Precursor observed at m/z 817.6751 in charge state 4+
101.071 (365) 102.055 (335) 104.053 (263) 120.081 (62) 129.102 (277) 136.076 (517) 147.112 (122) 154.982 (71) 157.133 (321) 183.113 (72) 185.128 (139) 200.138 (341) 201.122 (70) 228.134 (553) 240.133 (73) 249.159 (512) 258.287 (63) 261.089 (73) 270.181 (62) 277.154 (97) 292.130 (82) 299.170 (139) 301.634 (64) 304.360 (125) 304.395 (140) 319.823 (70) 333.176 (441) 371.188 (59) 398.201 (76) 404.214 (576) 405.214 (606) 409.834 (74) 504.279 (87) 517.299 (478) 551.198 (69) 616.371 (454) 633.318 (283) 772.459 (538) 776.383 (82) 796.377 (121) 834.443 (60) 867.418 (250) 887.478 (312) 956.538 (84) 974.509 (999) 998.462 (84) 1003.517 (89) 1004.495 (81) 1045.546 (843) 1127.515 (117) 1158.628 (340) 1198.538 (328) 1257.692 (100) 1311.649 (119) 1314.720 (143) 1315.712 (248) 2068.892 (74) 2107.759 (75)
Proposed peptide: LYQVEYAM(+15.99)EAINLAGSTVGVLAADGVVLAGEK, probability 0.90
Formula: C145H235N35O48S
Intensity explained: 63%
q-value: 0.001
Measured neutral mass: 3266.671 Da
Order not fixed by the main ion series: L1-Y2, M8-A23, G25-V26, G30-E31
Ions assigned:
101.071 (365)[imm. Q] 102.055 (335)[imm. E] 104.053 (263)[imm. M] 120.081 (62)[n/a] 129.102 (277)[y1-H2O] 136.076 (517)[imm. Y] 147.112 (122)[y1] 154.982 (71)[n/a] 157.133 (321)[AI-CO internal] 183.113 (72)[TV-H2O internal] 185.128 (139)[AI internal] 200.138 (341)[QV-CO internal] 201.122 (70)[TV internal] 228.134 (553)[QV internal] 240.133 (73)[n/a] 249.159 (512)[a2] 258.287 (63)[n/a] 261.089 (73)[n/a] 270.181 (62)[GVL internal] 277.154 (97)[b2] 292.130 (82)[YQ internal] 299.170 (139)[AIN internal] 301.634 (64)[n/a] 304.360 (125)[n/a] 304.395 (140)[n/a] 319.823 (70)[n/a] 333.176 (441)[y3] 371.188 (59)[n/a] 398.201 (76)[n/a] 404.214 (576)[y4] 405.214 (606)[b3] 409.834 (74)[n/a] 504.279 (87)[b4] 517.299 (478)[y5] 551.198 (69)[n/a] 616.371 (454)[y6] 633.318 (283)[b5] 772.459 (538)[y8] 776.383 (82)[n/a] 796.377 (121)[b6] 834.443 (60)[n/a] 867.418 (250)[b7] 887.478 (312)[y9] 956.538 (84)[n/a] 974.509 (999)[n/a] 998.462 (84)[n/a] 1003.517 (89)[n/a] 1004.495 (81)[n/a] 1045.546 (843)[n/a] 1127.515 (117)[n/a] 1158.628 (340)[n/a] 1198.538 (328)[n/a] 1257.692 (100)[n/a] 1311.649 (119)[n/a] 1314.720 (143)[n/a] 1315.712 (248)[n/a] 2068.892 (74)[n/a] 2107.759 (75)[n/a]

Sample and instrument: The biological material was derived from Prorocentrum donghaiense. The sample: material: cells (field phytoplankton); setting: coastal sea, dinoflagellate bloom area; extract: tryptic peptides, high-pH reversed-phase fraction. Proteins were subjected to digestion with trypsin. Instrument = Q Exactive HF; fragmentation = HCD.